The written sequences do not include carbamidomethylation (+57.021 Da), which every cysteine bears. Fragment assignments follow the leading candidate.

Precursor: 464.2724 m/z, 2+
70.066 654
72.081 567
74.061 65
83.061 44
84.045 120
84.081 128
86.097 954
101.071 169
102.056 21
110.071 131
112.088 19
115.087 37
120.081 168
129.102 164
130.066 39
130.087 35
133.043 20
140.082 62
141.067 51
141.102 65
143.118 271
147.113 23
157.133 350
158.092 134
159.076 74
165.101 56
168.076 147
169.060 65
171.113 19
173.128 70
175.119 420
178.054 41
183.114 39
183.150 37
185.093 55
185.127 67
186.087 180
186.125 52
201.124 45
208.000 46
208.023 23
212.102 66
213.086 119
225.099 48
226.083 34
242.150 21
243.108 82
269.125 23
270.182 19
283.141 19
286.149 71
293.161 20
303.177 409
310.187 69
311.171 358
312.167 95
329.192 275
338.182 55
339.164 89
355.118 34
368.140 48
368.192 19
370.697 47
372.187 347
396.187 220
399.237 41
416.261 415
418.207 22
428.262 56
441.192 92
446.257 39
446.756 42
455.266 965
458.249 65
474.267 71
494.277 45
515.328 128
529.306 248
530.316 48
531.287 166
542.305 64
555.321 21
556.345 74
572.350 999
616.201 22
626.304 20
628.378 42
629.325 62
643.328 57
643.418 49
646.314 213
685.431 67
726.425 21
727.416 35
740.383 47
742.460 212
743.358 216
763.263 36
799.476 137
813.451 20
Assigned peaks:
ion	m/z
imm. V	72.081
imm. Q-NH3	84.045
imm. L/I	86.097
a1	101.071
imm. R-NH3	112.088
GI-CO internal	143.118
a2	158.092
b2-H2O	168.076
b2-NH3	169.060
GI internal	171.113
y1	175.119
b2	186.087
b3-H2O	225.099
b3-NH3	226.083
LQ internal	242.150
b3	243.108
IGV internal	270.182
y2-NH3	286.149
y2	303.177
b4-H2O	338.182
b4-NH3	339.164
b5-NH3	396.187
y3-NH3	399.237
y3	416.261
prec-H2O(2+)	455.266
y4	515.328
y5-NH3	555.321
y5	572.350
y6	685.431
y7	742.460
y8	799.476
Candidate peptides:
1. QGGIGVLQR, probability 99%
PTMs: none | Formula: C39H70N14O12 | Calculated monoisotopic mass: 926.5298 Da | Error: +0.5 ppm | Explained intensity: 54% | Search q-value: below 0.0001
Likely also present: ISAIGVGPGR [z=2] - b2 201.124, y3 329.192, y6 542.305, y8 726.425, y9 813.451

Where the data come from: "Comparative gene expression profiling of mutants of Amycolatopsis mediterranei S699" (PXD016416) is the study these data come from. The biological material was derived from Amycolatopsis mediterranei S699. Enzyme used for proteolysis: trypsin. Instrument = Q Exactive.